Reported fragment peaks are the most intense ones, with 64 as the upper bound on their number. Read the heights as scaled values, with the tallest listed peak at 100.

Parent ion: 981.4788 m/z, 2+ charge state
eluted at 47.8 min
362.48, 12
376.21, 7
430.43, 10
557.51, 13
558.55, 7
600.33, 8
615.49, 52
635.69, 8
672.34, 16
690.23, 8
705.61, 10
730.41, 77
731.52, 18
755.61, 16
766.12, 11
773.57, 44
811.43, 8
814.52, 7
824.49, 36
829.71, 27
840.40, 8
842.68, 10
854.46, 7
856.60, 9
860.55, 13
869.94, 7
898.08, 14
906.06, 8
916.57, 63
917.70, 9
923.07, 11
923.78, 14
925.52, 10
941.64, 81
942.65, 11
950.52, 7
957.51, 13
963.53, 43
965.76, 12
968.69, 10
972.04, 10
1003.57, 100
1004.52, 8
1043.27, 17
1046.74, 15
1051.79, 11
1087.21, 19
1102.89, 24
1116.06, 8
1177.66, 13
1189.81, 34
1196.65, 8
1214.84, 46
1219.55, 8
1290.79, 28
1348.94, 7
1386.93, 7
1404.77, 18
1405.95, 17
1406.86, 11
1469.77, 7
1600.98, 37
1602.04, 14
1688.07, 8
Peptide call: (ac)-LSVSGADTSVSSVDGPVSQK
Conf.: probable, 90%
Modified residues: acetylation on the N-terminus
Formula: C81H136N22O34
Theoretical neutral mass: 1960.9589 Da
Precursor error: -8.1 ppm
Cleavages seen: 12 of 19
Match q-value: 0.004
Species: Homo sapiens
Precursor neutral mass: 1960.943 Da
Order not fixed by the main ion series: L1-A6, P16-V17, Q19-K20
Peak assignments:
mz,ion
362.48,y3
557.51,b6
615.49,y6
672.34,b7
730.41,y7
731.52,y7 isotope
755.61,b8-H2O
773.57,b8
829.71,y8
842.68,b9-H2O
860.55,b9
916.57,y9
917.70,y9 isotope
941.64,b10-H2O
942.65,b10-H2O isotope
1003.57,y10
1004.52,y10 isotope
1046.74,b11
1102.89,y11
1189.81,y12
1214.84,b13-H2O
1290.79,y13
1386.93,b15-H2O
1404.77,b15
1600.98,b17
1602.04,b17 isotope
1688.07,b18

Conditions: Source species: Homo sapiens. The protease here was trypsin. Tandem mass spectra were obtained on LTQ Orbitrap Velos by means of CID fragmentation. MS2 resolution: low (0.5 m/z tolerance).